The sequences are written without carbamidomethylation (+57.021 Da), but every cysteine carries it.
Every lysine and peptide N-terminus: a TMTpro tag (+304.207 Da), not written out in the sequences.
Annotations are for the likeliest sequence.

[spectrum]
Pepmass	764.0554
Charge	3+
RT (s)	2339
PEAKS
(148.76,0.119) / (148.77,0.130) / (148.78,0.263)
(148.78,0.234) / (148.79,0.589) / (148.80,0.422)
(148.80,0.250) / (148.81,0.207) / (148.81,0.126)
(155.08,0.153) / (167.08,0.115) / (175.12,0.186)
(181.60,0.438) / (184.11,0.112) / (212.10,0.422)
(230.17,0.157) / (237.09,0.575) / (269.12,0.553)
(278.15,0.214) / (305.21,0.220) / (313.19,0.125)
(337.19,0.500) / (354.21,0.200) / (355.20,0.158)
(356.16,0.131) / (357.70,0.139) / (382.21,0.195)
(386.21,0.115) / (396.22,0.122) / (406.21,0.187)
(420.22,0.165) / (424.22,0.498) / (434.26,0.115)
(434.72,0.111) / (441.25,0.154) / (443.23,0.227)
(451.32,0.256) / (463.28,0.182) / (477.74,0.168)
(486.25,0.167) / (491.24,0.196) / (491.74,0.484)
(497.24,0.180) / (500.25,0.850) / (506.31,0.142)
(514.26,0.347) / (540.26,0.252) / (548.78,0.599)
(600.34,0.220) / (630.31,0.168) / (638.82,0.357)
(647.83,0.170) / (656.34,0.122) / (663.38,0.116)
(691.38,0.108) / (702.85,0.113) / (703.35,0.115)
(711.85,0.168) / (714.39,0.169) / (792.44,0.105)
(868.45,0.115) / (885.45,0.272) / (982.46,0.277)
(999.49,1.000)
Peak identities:
514.26: y5
868.45: y9
463.28: b2
600.34: b3
714.39: b4
357.70: b4++
386.21: b5++
885.45: b6
443.23: b6++
999.49: b7
500.25: b7++
548.78: b8++
647.83: b10++
711.85: b11++
497.24: y5-NH3
434.72: b6-NH3++
982.46: b7-NH3
491.24: b7-H2O++
491.74: b7-NH3++
540.26: b8-NH3++
638.82: b10-H2O++
702.85: b11-H2O++
703.35: b11-NH3++
155.08: internal PG
184.11: internal NP-CO
212.10: internal NP
269.12: internal PNG
355.20: internal PGLS
356.16: internal SPNG
382.21: internal PNGL
396.22: internal QPGL
424.22: internal PPTQ
305.21: cleaved tag
Rank 1: GTHNGNNPPTQPGLSPNGLN
Posterior probability: 0.95
PTMs: only the fixed ones | Monoisotopic mass: 2289.1423 Da | Precursor error: +0.9 ppm | Backbone bonds with an ion: 10 of 19 | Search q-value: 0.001 | From protein: Hepatic sodium/bile acid cotransporter (Slc10a1, O08705) | Position in protein: 337-356 | Taxon: Mus musculus | Precursor neutral mass: 2289.144 Da | Specificity: one end was not made by the enzyme

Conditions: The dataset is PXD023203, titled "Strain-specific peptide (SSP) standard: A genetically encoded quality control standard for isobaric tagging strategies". The biological source of the sample is Mus musculus. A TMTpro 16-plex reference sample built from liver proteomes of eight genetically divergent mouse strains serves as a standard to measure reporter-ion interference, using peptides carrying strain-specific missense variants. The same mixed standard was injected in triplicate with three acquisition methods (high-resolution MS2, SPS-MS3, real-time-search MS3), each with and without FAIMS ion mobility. Recorded for this sample: material: liver; mixed channels: liver from 8 mouse strains (129S1/SvImJ, A/J, C57BL/6J, CAST/EiJ, NOD/ShiLtJ, NZO/HlLtJ, PWK/PhJ, WSB/EiJ). Cleavage enzyme: trypsin. Mass spectrometer Orbitrap Eclipse, fragmentation HCD.